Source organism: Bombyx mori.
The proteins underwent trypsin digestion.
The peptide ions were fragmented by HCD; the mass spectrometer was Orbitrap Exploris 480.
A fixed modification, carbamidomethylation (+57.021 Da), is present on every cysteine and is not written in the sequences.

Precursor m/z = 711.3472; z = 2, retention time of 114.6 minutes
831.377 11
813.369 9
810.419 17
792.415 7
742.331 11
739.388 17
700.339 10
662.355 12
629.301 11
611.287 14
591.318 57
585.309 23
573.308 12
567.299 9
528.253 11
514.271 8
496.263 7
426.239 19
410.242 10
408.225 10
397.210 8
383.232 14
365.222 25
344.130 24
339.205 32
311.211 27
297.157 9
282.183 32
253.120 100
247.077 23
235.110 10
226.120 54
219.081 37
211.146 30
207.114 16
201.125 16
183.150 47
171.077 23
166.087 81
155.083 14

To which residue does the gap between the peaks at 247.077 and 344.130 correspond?
The step is 97.053; proline (P) has residue mass 97.053 and matches it.

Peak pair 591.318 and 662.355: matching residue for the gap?
The interval measures 71.037 and matches alanine (A), residue mass 71.037.

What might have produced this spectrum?
DMPIATMAPGALSF 99%

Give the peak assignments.
155.083 [int PG] | 166.087 [y1+] | 183.150 [int PI-CO] | 201.125 [int LS] | 211.146 [int PI] | 219.081 [a2+] | 226.120 [int APG] | 235.110 [y2-H2O+] | 247.077 [b2+] | 253.120 [y2+] | 282.183 [int PIA] | 297.157 [int APGA] | 339.205 [int PGAL] | 344.130 [b3+] | 383.232 [int PIAT] | 426.239 [int PGALS] | 514.271 [int PIATM] | 528.253 [b5+] | 573.308 [y6-H2O+] | 585.309 [int PIATMA] | 591.318 [y6+] | 611.287 [b6-H2O+] | 629.301 [b6+] | 662.355 [y7+] | 742.331 [b7-H2O+] | 813.369 [b8-H2O+] | 831.377 [b8+]

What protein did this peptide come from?
Vitellogenin (VG, Q27309), residues 1415 to 1428 (not unique: other genes encoding it, 1).